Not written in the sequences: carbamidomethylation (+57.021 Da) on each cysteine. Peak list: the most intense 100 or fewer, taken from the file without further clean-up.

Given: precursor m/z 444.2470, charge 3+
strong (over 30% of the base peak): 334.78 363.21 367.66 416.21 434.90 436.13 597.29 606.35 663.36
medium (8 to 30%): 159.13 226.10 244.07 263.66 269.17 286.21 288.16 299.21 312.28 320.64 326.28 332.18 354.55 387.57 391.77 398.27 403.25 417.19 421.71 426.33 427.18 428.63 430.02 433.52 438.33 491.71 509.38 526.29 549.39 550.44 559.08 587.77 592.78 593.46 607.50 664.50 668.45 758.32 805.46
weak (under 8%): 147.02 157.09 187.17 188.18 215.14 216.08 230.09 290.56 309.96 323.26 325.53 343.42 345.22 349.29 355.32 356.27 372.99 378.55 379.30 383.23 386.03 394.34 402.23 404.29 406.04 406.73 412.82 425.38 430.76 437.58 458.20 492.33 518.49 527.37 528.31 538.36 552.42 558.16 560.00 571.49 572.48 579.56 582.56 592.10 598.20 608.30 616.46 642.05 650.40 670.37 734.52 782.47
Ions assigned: 147.02 is y1 | 349.29 is y3 | 549.39 is y5 | 606.35 is y6 | 663.36 is y7 | 367.66 is y8++ | 805.46 is y9 | 403.25 is y9++ | 587.77 is y12++ | 398.27 is b3 | 526.29 is b4 | 263.66 is b4++ | 597.29 is b5 | 299.21 is b5++ | 668.45 is b6 | 334.78 is b6++ | 363.21 is b7++ | 782.47 is b8 | 391.77 is b8++ | 491.71 is b10++ | 592.78 is b12++ | 332.18 is y7++ or y3-NH3 | 438.33 is prec-H2O+++ | 598.20 is b5 isotope | 607.50 is y6 isotope | 664.50 is y7 isotope
ID: RQLQAAGGISAMK, 99%
Chemical formula: C55H99N19O17S
Precursor mass error: +0.4 ppm
Share of listed intensity explained: 41%
Bonds covered: 9 of 12
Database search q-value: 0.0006

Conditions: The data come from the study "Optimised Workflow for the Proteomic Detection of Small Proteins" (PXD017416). Species of origin: Bacillus subtilis subsp. subtilis str. 168. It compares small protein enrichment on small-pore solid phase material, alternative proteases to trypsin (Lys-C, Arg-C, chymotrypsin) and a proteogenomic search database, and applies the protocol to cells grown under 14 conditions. Sample details: strain: 168 trp+; material: cells (intracellular proteins); extract: Lys-C digest; method: LTQ Orbitrap Elite, CID. Digested with trypsin. Fragmentation was done with CID. Fragment tolerance: 0.5 m/z.